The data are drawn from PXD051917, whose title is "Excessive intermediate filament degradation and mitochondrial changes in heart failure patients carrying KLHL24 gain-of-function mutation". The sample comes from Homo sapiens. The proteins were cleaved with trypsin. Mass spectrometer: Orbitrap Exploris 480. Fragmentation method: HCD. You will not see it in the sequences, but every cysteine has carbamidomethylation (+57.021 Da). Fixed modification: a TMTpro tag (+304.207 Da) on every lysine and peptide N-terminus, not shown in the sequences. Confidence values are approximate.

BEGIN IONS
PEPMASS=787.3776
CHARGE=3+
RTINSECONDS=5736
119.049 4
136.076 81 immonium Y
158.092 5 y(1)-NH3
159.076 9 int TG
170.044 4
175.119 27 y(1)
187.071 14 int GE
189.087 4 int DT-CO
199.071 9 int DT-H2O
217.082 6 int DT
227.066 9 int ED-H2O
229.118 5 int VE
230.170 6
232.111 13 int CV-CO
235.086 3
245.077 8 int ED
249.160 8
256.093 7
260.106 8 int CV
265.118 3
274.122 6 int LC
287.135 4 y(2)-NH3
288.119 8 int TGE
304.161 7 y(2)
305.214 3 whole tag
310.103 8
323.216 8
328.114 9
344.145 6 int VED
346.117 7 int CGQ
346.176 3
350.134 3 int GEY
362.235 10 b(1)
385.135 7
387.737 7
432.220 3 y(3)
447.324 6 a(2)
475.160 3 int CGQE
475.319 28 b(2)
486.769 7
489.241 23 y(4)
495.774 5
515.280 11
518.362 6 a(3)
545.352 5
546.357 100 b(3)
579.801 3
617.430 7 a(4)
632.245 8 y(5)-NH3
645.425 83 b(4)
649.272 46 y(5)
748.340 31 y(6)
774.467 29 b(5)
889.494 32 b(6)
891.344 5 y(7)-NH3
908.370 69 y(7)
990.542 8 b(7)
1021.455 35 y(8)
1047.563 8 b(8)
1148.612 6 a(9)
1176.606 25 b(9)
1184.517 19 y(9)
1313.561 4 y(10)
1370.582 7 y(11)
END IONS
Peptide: GLAVEDTGEYLCVCGQER, 0.99
Mods: only the fixed ones; Elemental formula: C92[13C]7H159N25[15N]2O35S2; Error: +0.0 ppm; Intensity explained: 89%; Backbone bonds with an ion: 17 of 17; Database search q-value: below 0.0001; Precursor neutral mass: 2359.111 Da